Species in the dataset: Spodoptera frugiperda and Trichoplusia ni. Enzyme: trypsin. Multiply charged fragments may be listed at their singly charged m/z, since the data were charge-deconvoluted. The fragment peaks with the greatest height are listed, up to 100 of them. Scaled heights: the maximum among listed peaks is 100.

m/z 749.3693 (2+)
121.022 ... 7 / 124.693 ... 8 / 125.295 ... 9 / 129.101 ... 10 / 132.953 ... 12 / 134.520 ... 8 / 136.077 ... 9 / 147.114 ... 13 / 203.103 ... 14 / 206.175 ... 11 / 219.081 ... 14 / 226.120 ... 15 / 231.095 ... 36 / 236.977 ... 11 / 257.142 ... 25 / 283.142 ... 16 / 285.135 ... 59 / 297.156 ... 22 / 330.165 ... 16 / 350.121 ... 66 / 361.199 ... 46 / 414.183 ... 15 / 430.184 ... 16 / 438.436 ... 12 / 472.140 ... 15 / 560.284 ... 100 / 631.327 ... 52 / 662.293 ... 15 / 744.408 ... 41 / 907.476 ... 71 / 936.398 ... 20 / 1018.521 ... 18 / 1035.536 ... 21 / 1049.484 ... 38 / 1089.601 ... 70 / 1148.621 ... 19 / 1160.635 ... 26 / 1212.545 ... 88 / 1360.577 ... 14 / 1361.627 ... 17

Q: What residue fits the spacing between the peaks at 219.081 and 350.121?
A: The two peaks differ by 131.040; this matches methionine (M), residue mass 131.040.

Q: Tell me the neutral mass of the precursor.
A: From (m/z − 1.00728) × 2 we get 1496.724 Da.

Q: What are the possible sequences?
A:
* M[+15.9949]AMLQYLAPNAMK | 0.90
* MAM[+15.9949]LQYLAPNAMK | 0.05
The fragments leave the site open.

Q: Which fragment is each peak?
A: 147.114 = y1, 560.284 = y5, 631.327 = y6, 744.408 = y7, 907.476 = y8, 1035.536 = y9, 1148.621 = y10, 219.081 = b2, 350.121 = b3, 129.101 = y1-H2O, 283.142 = int APN, 414.183 = int PNAM, 136.077 = Imm-Y

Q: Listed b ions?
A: b2 and b3.